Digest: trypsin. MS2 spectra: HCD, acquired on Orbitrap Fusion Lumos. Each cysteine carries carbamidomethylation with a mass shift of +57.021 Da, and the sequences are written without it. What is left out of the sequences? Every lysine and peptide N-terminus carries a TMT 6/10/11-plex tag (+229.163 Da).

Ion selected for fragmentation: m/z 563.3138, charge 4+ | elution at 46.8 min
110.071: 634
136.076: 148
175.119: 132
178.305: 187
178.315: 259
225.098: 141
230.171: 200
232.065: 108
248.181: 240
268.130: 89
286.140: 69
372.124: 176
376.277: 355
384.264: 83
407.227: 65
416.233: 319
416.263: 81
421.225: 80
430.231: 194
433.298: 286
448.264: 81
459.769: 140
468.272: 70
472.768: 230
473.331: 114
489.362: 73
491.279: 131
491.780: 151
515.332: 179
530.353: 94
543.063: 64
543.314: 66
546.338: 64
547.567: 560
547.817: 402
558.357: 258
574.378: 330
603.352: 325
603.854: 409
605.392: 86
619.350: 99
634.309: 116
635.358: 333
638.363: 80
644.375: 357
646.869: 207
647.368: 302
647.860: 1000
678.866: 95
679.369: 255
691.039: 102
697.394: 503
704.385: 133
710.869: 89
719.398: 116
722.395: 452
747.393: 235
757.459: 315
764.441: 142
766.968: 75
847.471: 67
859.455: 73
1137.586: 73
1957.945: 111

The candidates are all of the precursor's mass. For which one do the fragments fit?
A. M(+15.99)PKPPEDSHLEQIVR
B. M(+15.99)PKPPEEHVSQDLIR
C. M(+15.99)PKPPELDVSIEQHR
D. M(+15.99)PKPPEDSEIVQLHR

Option A. b and y ions with a match: 8 for A, 3 for B, 2 for C and 5 for D.

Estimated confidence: very high
Ions assigned:
* 175.12 = y1 +R
* 515.33 = y4 +QIV
* 644.38 = y5 +E
* 757.46 = y6 +L
* 491.28 = y8²⁺ +SH
* 416.26 = b3²⁺ +M(+15.99)PK
* 678.87 = b8²⁺
* 747.39 = b9²⁺ +H
* 859.46 = b11-H2O²⁺
* 110.07 = Imm-H
* 230.17 = intact tag
* 491.78 = y8²⁺ isotope